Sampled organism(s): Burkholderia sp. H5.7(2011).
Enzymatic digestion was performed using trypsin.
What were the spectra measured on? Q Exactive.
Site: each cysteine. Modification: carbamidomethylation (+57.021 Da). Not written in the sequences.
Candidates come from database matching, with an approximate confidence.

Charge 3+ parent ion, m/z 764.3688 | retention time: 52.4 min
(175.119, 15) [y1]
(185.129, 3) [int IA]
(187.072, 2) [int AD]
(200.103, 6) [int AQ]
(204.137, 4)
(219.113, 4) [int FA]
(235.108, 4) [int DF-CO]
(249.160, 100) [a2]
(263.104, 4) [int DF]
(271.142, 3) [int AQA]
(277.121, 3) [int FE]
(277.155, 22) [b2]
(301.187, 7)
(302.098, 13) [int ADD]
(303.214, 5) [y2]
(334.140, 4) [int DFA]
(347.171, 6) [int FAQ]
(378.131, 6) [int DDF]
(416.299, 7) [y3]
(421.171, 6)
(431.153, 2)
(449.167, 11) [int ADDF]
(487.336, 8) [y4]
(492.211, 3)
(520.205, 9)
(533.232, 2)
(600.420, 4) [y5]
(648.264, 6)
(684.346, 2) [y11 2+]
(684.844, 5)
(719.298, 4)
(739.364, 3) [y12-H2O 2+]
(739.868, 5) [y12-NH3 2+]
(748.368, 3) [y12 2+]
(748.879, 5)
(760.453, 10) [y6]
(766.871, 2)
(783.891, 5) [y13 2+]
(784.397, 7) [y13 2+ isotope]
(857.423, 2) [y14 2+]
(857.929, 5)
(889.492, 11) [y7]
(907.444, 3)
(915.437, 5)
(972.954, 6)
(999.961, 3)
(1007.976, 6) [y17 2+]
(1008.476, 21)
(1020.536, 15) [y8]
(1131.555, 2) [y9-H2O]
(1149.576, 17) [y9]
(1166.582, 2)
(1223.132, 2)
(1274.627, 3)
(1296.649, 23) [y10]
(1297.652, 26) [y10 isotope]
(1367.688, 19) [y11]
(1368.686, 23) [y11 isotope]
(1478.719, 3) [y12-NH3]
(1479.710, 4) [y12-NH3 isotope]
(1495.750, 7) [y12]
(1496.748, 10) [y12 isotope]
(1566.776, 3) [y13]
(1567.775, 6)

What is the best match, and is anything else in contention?
YIADDFAQAFEMECLALKR - very strong, 99%

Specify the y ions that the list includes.
y1, y2, y3, y4, y5, y6, y7, y8, y9, y10, y11, y12, y13, y14 and y17.